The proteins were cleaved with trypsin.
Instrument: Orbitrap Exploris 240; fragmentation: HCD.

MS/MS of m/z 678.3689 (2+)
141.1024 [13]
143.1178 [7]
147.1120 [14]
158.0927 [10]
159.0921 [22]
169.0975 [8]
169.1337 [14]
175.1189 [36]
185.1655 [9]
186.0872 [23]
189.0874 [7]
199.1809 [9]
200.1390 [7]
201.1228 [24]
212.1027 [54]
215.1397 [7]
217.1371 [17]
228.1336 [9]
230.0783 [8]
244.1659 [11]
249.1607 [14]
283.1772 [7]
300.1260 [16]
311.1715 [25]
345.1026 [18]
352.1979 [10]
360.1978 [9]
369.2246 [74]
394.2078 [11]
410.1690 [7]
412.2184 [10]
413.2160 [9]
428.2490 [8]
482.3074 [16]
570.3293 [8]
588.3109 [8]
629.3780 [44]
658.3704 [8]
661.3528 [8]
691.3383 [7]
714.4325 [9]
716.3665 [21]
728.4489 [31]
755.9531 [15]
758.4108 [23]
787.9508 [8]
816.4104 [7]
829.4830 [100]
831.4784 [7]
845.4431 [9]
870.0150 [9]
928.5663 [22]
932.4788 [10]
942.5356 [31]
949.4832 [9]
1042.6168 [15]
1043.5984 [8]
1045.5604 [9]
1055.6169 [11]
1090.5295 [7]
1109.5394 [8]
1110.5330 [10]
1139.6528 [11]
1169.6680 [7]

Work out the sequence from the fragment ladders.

Charge 2+ and m/z 678.3689 put the neutral mass of the precursor at 1354.723 Da.

The y ladder begins at 19.018 (water plus a proton) and is read from the C-terminus:
y1 175.1189: +156.1011 = R
y3 369.2246: +194.1057 = possibly P + P
y4 482.3074: +113.0828 = L/I
y5 629.3780: +147.0706 = F
y6 728.4489: +99.0709 = V
y7 829.4830: +101.0341 = T
y8 928.5663: +99.0833 = V
y9 1042.6168: +114.0505 = N
y10 1139.6528: +97.0360 = P
Whole peptide (MH+) minus the last y ion: 216.08 = a gap that fits D + T, or E + S (order open)

Result: {216.08}PNVTVFL{194.1057}R, incomplete where a mass is shown. Any L could be I.

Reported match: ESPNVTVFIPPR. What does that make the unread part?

ES weighs 216.075, for the gap of 216.08.
PP weighs 194.106, for the gap of 194.1057.
Calculated mass 1354.725 Da; observed 1354.723 Da.

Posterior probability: 0.99
Peaks accounted for: 175.1189 -> y1, 369.2246 -> y3, 482.3074 -> y4, 629.3780 -> y5, 728.4489 -> y6, 829.4830 -> y7, 928.5663 -> y8, 1042.6168 -> y9, 1139.6528 -> y10, 570.3293 -> y10^2, 158.0927 -> y1-17, 352.1979 -> y3-17, 410.1690 -> b4-18, 189.0874 -> a2, 311.1715 -> internal PNV, 412.2184 -> internal PNVT